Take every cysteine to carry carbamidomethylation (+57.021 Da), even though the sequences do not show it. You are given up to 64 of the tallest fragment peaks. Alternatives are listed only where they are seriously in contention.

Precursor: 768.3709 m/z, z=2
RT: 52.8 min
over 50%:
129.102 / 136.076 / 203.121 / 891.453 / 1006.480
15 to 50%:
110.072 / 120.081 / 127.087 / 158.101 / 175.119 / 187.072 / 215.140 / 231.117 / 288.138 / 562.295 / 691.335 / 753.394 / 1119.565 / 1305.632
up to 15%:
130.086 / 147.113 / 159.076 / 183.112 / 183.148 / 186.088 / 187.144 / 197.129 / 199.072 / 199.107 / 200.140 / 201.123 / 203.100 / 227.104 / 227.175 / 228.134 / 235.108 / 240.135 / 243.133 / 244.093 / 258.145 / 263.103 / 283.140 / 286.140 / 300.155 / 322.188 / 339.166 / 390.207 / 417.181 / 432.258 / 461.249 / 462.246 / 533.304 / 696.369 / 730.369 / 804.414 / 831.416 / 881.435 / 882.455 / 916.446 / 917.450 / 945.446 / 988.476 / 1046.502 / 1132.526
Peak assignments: 175.119: y1 +R | 390.207: y3 +NT | 461.249: y4 +A | 562.295: y5 +T | 691.335: y6 +E | 804.414: y7 +L | 891.453: y8 +S | 1006.480: y9 +D | 1119.565: y10 +I | 1305.632: y12 +GE | 231.117: b2 +MV | 288.138: b3 +G | 417.181: b4 +E | 988.476: y9-H2O | 203.121: a2 | 159.076: GE-CO internal | 183.112: SL-H2O internal | 186.088: AN internal | 187.072: GE internal | 201.123: SL internal | 215.140: EI-CO internal | 243.133: EI internal | 286.140: VGE internal | 300.155: GEI internal
ID: MVGEIDSLETANTR
How sure: 0.99
Formula: C62H106N18O25S
Precursor mass error: -1.6 ppm
Intensity explained: 52%
Protein match: GYF domain-containing protein (DPMN_120162, A0A9D4GJW4)
Species: Dreissena polymorpha
Order not shown by the fragments: M1-V2, N12-T13

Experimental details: The sample comes from Dreissena polymorpha. The peptides result from digestion with trypsin. MS used: Q Exactive.